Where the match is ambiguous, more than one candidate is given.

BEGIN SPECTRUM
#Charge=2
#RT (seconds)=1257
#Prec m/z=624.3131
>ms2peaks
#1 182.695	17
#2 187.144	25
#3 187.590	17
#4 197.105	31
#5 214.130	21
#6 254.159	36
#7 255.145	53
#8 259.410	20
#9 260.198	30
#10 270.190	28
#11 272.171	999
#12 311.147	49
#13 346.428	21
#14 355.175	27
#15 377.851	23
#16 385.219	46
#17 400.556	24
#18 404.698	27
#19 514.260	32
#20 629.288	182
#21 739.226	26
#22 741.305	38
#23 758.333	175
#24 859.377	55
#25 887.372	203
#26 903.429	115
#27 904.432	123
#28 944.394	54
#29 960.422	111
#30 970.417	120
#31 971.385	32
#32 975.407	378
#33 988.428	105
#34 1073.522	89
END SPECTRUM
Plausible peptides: {"RLDEDEETLK": "99%"}
Theoretical neutral mass: 1246.6041 Da
Share of listed intensity explained: 35%
Bond coverage: 7 of 9
From protein: C2 domain-containing protein (LMXM_33_2540, E9B545)
Position in protein: 158-167
Neutral mass: 1246.612 Da
Residues whose order the peaks leave open: R1-L2, L9-K10
Fragment annotation: [(887.372, "b7"), (629.288, "b5"), (758.333, "b6"), (970.417, "b8-18"), (960.422, "y8-18"), (988.428, "b8"), (859.377, "a7"), (385.219, "b3"), (741.305, "b6-17"), (971.385, "b8-17"), (514.260, "b4"), (260.198, "y2"), (270.190, "b2")]

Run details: Sample species: Leishmania mexicana MHOM/GT/2001/U1103. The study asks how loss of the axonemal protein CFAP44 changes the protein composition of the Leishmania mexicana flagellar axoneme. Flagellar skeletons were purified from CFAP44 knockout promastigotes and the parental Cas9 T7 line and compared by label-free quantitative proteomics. Sample details: strain: MHOM/GT/2001/U1103 Cas9 T7; material: flagellar skeletons (axonemes) of promastigotes; genotype: parental (Cas9 T7); extract: detergent- and salt-insoluble flagellar skeleton fraction. The proteins were cleaved with trypsin. Spectra from Q Exactive, fragmentation method HCD.